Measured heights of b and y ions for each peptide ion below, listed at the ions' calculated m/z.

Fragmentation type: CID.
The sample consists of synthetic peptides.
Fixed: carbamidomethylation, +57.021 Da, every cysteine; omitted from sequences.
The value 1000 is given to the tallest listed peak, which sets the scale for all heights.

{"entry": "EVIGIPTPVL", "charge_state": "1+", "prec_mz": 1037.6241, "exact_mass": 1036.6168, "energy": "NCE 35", "peak_mz": [328.223, 342.202, 399.224, 429.271, 512.308, 526.324, 609.361, 639.408, 696.429, 710.408, 807.461, 809.513, 906.529, 908.582], "rel": [137, 3, 19, 13, 77, 1000, 24, 59, 160, 190, 9, 113, 543, 6], "ann": ["y3", "b3", "b4", "y4", "b5", "y5", "b6", "y6", "y7", "b7", "b8", "y8", "b9", "y9"]}

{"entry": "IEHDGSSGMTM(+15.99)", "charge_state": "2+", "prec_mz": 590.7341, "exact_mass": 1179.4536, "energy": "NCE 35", "peak_mz": [166.053, 243.134, 267.101, 320.140, 380.193, 398.141, 455.163, 457.687, 469.671, 495.220, 508.211, 534.192, 542.195, 552.241, 629.227, 639.273, 686.248, 726.305, 783.327, 801.275, 914.367, 938.334, 1015.415, 1067.377], "rel": [35, 24, 539, 3, 83, 89, 81, 5, 18, 77, 194, 42, 191, 64, 26, 168, 64, 142, 160, 61, 840, 51, 1000, 12], "ann": ["y1", "b2", "y2", "b6²⁺", "b3", "y3", "y4", "b9²⁺", "y9²⁺", "b4", "b10²⁺", "y10²⁺", "y5", "b5", "y6", "b6", "y7", "b7", "b8", "y8", "b9", "y9", "b10", "y10"]}

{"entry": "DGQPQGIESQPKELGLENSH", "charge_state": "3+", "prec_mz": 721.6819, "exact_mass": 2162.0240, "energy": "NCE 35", "peak_mz": [243.109, 300.143, 301.114, 357.152, 385.196, 398.167, 486.194, 526.226, 562.291, 583.247, 599.278, 626.320, 633.310, 656.300, 669.836, 696.331, 734.357, 754.373, 769.384, 782.884, 790.899, 819.410, 825.374, 839.426, 883.439, 898.427, 903.947, 912.406, 931.966, 995.995, 1004.485, 1024.506, 1026.521, 1040.464, 1123.574, 1137.517, 1251.633, 1265.612, 1338.665, 1394.655, 1467.707, 1507.739], "rel": [2, 2, 28, 3, 2, 4, 4, 9, 28, 10, 6, 8, 9, 27, 37, 28, 72, 7, 5, 6, 11, 83, 9, 6, 17, 6, 6, 5, 1000, 6, 11, 3, 2, 6, 4, 1, 1, 1, 1, 1, 1, 1], "ann": ["y2", "y5²⁺", "b3", "y3", "y7²⁺", "b4", "y4", "b5", "y10²⁺", "b6", "y5", "y11²⁺", "b12²⁺", "y6", "y12²⁺", "b7", "y13²⁺", "b14²⁺", "y7", "b15²⁺", "y14²⁺", "y15²⁺", "b8", "b16²⁺", "y16²⁺", "y8", "b17²⁺", "b9", "y17²⁺", "y18²⁺", "b19²⁺", "y19²⁺", "y9", "b10", "y10", "b11", "y11", "b12", "y12", "b13", "y13", "b14"]}

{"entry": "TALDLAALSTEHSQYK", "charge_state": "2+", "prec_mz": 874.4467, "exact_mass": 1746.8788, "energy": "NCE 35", "peak_mz": [286.176, 310.176, 401.203, 438.235, 490.228, 514.287, 525.267, 546.770, 582.288, 585.324, 612.317, 617.807, 655.833, 656.361, 662.326, 674.349, 719.862, 731.862, 769.445, 788.404, 791.368, 801.394, 823.923, 856.477, 892.416, 957.525, 979.448, 1086.568, 1092.532, 1163.569, 1223.627, 1234.606, 1310.659, 1347.690, 1438.717, 1462.717, 1575.801, 1601.781], "rel": [16, 52, 69, 30, 5, 49, 225, 9, 15, 93, 19, 33, 17, 191, 216, 137, 22, 108, 145, 122, 148, 23, 15, 233, 273, 7, 1000, 15, 522, 618, 129, 415, 56, 70, 79, 46, 6, 77], "ann": ["b3", "y2", "b4", "y3", "y8²⁺", "b5", "y4", "y9²⁺", "y10²⁺", "b6", "b12²⁺", "y11²⁺", "b13²⁺", "b7", "y5", "y12²⁺", "b14²⁺", "y13²⁺", "b8", "y14²⁺", "y6", "b15²⁺", "y15²⁺", "b9", "y7", "b10", "y8", "b11", "y9", "y10", "b12", "y11", "b13", "y12", "b14", "y13", "y14", "b15"]}

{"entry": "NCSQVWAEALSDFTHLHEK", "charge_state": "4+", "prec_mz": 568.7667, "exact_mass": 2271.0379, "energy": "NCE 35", "peak_mz": [176.104, 207.111, 263.653, 275.081, 276.155, 304.496, 332.182, 362.113, 409.544, 413.214, 433.223, 456.240, 476.237, 490.171, 499.916, 513.754, 526.298, 557.270, 561.942, 589.240, 594.965, 613.812, 637.651, 649.330, 666.662, 709.318, 713.852, 749.370, 764.405, 775.319, 842.410, 846.356, 873.881, 911.473, 930.423, 975.399, 998.952, 999.489, 1026.500, 1046.436, 1079.505, 1113.532], "rel": [4, 4, 1, 56, 21, 11, 5, 7, 58, 20, 52, 91, 38, 104, 194, 73, 38, 323, 245, 340, 21, 517, 17, 489, 159, 33, 1000, 819, 11, 112, 225, 69, 8, 11, 10, 28, 5, 3, 1, 29, 2, 1], "ann": ["y4³⁺", "y3²⁺", "y4²⁺", "b2", "y2", "y7³⁺", "y5²⁺", "b3", "y10³⁺", "y3", "y11³⁺", "y7²⁺", "y12³⁺", "b4", "y13³⁺", "y8²⁺", "y4", "y9²⁺", "y14³⁺", "b5", "y15³⁺", "y10²⁺", "y16³⁺", "y11²⁺", "y17³⁺", "b18³⁺", "y12²⁺", "y13²⁺", "y6", "b6", "y14²⁺", "b7", "b15²⁺", "y7", "b16²⁺", "b8", "b17²⁺", "y17²⁺", "y8", "b9", "y18²⁺", "y9"]}

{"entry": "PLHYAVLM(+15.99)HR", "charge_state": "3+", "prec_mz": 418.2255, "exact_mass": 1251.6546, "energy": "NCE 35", "peak_mz": [156.593, 175.119, 211.144, 230.110, 256.137, 286.652, 291.655, 312.178, 336.187, 341.190, 348.203, 371.705, 397.732, 453.237, 459.213, 471.249, 511.266, 521.766, 539.779, 572.297, 578.308, 582.303, 671.366, 681.372, 742.403, 794.456, 905.466, 941.491], "rel": [7, 54, 59, 11, 21, 136, 131, 91, 90, 100, 217, 59, 94, 208, 202, 47, 42, 1000, 44, 225, 202, 140, 83, 143, 42, 17, 19, 14], "ann": ["y2²⁺", "y1", "b2", "y3²⁺", "b4²⁺", "y4²⁺", "b5²⁺", "y2", "y5²⁺", "b6²⁺", "b3", "y6²⁺", "b7²⁺", "y7²⁺", "y3", "b8²⁺", "b4", "y8²⁺", "b9²⁺", "y4", "y9²⁺", "b5", "y5", "b6", "y6", "b7", "y7", "b8"]}

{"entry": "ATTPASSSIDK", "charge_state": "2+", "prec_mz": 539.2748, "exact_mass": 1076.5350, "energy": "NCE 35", "peak_mz": [173.092, 262.140, 274.140, 275.148, 354.182, 371.193, 375.224, 402.709, 442.230, 453.232, 462.256, 503.756, 529.262, 549.288, 616.294, 636.320, 703.326, 707.357, 804.410, 816.410, 905.457, 931.437, 1006.505], "rel": [34, 16, 32, 3, 1, 2, 6, 396, 15, 896, 20, 14, 9, 39, 9, 77, 2, 51, 1000, 10, 222, 19, 1], "ann": ["b2", "y2", "b3", "y5²⁺", "y7²⁺", "b4", "y3", "y8²⁺", "b5", "y9²⁺", "y4", "y10²⁺", "b6", "y5", "b7", "y6", "b8", "y7", "y8", "b9", "y9", "b10", "y10"]}

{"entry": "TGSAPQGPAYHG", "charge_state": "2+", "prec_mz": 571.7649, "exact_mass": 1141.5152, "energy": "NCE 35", "peak_mz": [213.098, 246.108, 301.140, 317.146, 365.169, 376.162, 413.696, 414.198, 447.199, 449.214, 492.730, 521.241, 534.249, 542.257, 544.251, 599.278, 601.273, 696.331, 729.331, 767.368, 826.384, 897.421, 930.432, 984.453], "rel": [23, 61, 5, 157, 10, 31, 537, 537, 13, 104, 90, 24, 167, 76, 99, 15, 215, 2, 33, 10, 1000, 57, 16, 15], "ann": ["y2", "b3", "y6²⁺", "b4", "y7²⁺", "y3", "y8²⁺", "b5", "y4", "y9²⁺", "y10²⁺", "y11²⁺", "b11²⁺", "b6", "y5", "b7", "y6", "b8", "y7", "b9", "y8", "y9", "b10", "y10"]}

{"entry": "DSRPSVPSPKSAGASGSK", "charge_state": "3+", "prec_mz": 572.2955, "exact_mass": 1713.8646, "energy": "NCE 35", "peak_mz": [180.087, 189.603, 203.066, 225.121, 234.145, 272.130, 289.151, 291.166, 359.167, 370.190, 378.198, 396.714, 413.706, 445.241, 449.235, 456.220, 462.233, 506.257, 526.280, 537.283, 543.252, 577.294, 586.817, 605.315, 630.333, 633.826, 642.321, 664.326, 678.859, 712.860, 739.373, 741.371, 784.887, 792.421, 826.405, 889.474, 923.458, 976.506, 1051.553, 1073.559, 1138.585, 1209.622, 1337.681], "rel": [3, 2, 14, 1, 35, 16, 5, 47, 105, 54, 62, 38, 31, 627, 31, 10, 16, 231, 25, 256, 189, 87, 23, 44, 22, 12, 900, 1000, 300, 59, 34, 48, 151, 124, 684, 199, 18, 52, 21, 44, 2, 1, 1], "ann": ["b3²⁺", "y4²⁺", "b2", "y5²⁺", "y2", "b5²⁺", "y7²⁺", "y3", "b3", "b7²⁺", "y4", "y9²⁺", "b8²⁺", "y10²⁺", "y5", "b4", "b9²⁺", "y6", "b10²⁺", "y12²⁺", "b5", "y7", "y13²⁺", "b12²⁺", "y14²⁺", "b13²⁺", "b6", "y8", "y15²⁺", "b15²⁺", "b7", "b16²⁺", "b17²⁺", "y9", "b8", "y10", "b9", "y11", "b10", "y12", "b11", "b12", "b14"]}

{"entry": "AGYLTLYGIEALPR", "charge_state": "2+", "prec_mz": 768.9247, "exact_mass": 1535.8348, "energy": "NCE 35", "peak_mz": [272.172, 292.129, 378.224, 385.256, 405.213, 456.293, 459.756, 506.261, 516.298, 585.336, 619.345, 623.364, 698.420, 704.895, 733.406, 755.441, 782.408, 839.430, 918.504, 952.514, 1031.588, 1081.556, 1132.636, 1152.594, 1245.720, 1265.678, 1362.730, 1408.783], "rel": [411, 36, 9, 334, 43, 254, 3, 71, 2, 462, 226, 38, 202, 22, 2, 897, 148, 96, 1000, 222, 272, 180, 282, 384, 25, 610, 11, 1], "ann": ["y2", "b3", "y7²⁺", "y3", "b4", "y4", "y8²⁺", "b5", "y9²⁺", "y5", "b6", "y11²⁺", "y6", "y12²⁺", "y13²⁺", "y7", "b7", "b8", "y8", "b9", "y9", "b10", "y10", "b11", "y11", "b12", "b13", "y12"]}

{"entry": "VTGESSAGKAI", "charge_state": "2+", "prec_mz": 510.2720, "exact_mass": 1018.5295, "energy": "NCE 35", "peak_mz": [201.123, 203.139, 230.150, 258.145, 317.182, 331.234, 381.703, 387.187, 388.255, 409.206, 410.214, 444.725, 459.293, 460.738, 474.219, 546.325, 561.251, 632.289, 633.357, 689.310, 762.399, 817.405, 819.421, 888.442, 920.468], "rel": [277, 198, 80, 81, 8, 63, 27, 196, 285, 82, 34, 1000, 181, 164, 120, 251, 36, 115, 634, 64, 82, 422, 885, 634, 135], "ann": ["b2", "y2", "y5²⁺", "b3", "y7²⁺", "y3", "y8²⁺", "b4", "y4", "b9²⁺", "y9²⁺", "b10²⁺", "y5", "y10²⁺", "b5", "y6", "b6", "b7", "y7", "b8", "y8", "b9", "y9", "b10", "y10"]}